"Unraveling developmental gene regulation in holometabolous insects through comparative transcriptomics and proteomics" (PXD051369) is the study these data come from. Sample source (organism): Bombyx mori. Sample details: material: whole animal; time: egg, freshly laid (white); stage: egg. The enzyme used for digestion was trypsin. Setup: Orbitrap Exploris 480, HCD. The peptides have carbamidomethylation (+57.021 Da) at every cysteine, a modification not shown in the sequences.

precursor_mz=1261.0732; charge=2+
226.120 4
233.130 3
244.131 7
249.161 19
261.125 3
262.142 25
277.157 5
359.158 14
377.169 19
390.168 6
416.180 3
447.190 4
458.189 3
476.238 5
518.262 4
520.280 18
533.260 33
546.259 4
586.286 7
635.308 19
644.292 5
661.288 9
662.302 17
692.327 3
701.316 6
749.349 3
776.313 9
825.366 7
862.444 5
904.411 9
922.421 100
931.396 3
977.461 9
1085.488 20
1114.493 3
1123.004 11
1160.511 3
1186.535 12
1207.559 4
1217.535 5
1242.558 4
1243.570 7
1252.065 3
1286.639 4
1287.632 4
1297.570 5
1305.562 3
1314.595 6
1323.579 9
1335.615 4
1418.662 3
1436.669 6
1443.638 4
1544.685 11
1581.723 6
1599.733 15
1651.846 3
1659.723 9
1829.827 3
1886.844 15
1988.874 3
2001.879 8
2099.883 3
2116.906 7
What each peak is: 262.14 = y2 | 377.17 = y3 | 476.24 = y4 | 533.26 = y5 | 662.30 = y6 | 825.37 = y7 | 922.42 = y8 | 1085.49 = y9 | 1186.54 = y10 | 1314.60 = y11 | 1443.64 = y12 | 1544.69 = y13 | 1659.72 = y14 | 1829.83 = y16 | 1886.84 = y17 | 2001.88 = y18 | 2116.91 = y19 | 1123.00 = y20(2+) | 277.16 = b2 | 520.28 = b4 | 635.31 = b5 | 692.33 = b6 | 749.35 = b7 | 862.44 = b8 | 977.46 = b9 | 1207.56 = b11 | 1335.62 = b12 | 1436.67 = b13 | 1599.73 = b14 | 1988.87 = b17 | 244.13 = y2-18 | 359.16 = y3-18 | 644.29 = y6-18 | 904.41 = y8-18 | 1297.57 = y11-17 | 2099.88 = y19-17 | 1114.49 = y20-17(2+) | 1418.66 = b13-18 | 1581.72 = b14-18 | 249.16 = a2 | 1252.07 = prec-18(2+) | 233.13 = internal YP-28 | 261.13 = internal YP | 390.17 = internal PYE | 416.18 = internal KDN[Deamidated]G | 447.19 = internal PYEG | 546.26 = internal PYEGV | 661.29 = internal PYEGVD
Potential peptides:
* YIKDN[Deamidated]GGIDTEQTYPYEGVDDK (99%)
Theoretical neutral mass: 2520.1180 Da; Precursor mass error: +5.5 ppm; Share of listed intensity explained: 87%; Bond coverage: 19 of 21; Protein match: Fibroinase (Q6T9Z7); Organism: Bombyx mori; Neutral mass: 2520.132 Da; Order not fixed by the main ion series: Y1-I2, D21-K22